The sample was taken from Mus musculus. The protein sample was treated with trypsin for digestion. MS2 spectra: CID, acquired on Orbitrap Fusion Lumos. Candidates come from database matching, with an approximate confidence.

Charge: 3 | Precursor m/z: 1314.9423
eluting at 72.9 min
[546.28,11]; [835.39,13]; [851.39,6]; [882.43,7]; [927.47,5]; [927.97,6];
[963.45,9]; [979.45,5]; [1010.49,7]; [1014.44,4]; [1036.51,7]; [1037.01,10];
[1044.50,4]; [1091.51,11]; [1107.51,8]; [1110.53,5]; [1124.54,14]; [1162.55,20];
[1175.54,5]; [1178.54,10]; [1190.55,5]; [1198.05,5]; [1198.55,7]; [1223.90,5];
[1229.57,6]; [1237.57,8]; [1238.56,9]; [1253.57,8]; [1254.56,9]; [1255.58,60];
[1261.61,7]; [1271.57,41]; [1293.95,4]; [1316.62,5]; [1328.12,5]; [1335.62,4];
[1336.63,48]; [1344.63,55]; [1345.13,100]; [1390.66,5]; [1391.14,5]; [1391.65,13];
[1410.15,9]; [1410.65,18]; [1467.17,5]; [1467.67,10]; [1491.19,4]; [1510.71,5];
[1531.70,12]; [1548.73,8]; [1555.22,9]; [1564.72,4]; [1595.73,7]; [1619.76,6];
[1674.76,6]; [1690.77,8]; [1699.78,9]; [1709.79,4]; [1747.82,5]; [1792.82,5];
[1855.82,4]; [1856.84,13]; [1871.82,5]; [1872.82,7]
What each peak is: 546.28: y4+, 835.39: y7+, 963.45: y8+, 1091.51: y9+, 1162.55: y10+, 1261.61: y11+, 1390.66: y12+, 1548.73: y14+, 1619.76: y15+, 1747.82: y16+, 1036.51: y20++, 1175.54: y22++, 1336.63: y25++, 1410.15: y26++, 1467.17: y27++, 882.43: b10+, 1010.49: b11+, 1124.54: b12+, 1271.57: b13+, 1871.82: b18+, 1531.70: y14-NH3+, 1328.12: y25-NH3++, 1107.51: b12-NH3+, 1253.57: b13-H2O+, 1037.01: y20++ M+1, 1254.56: b13-H2O+ M+1, 1410.65: y26++ M+1, 1467.67: y27++ M+1, 1872.82: b18+ M+1
Likeliest peptide: VSAPPGSSAQQNM[+15.9949]PPQMM[+15.9949]GGPIQASAEVAQQGTMWQGR
Conf.: 45%
Other candidates: VSAPPGSSAQQNM[+15.9949]PPQM[+15.9949]MGGPIQASAEVAQQGTMWQGR [30%]; VSAPPGSSAQQNMPPQM[+15.9949]M[+15.9949]GGPIQASAEVAQQGTMWQGR [10%]
The doubt is over which residue is modified.
Species: Mus musculus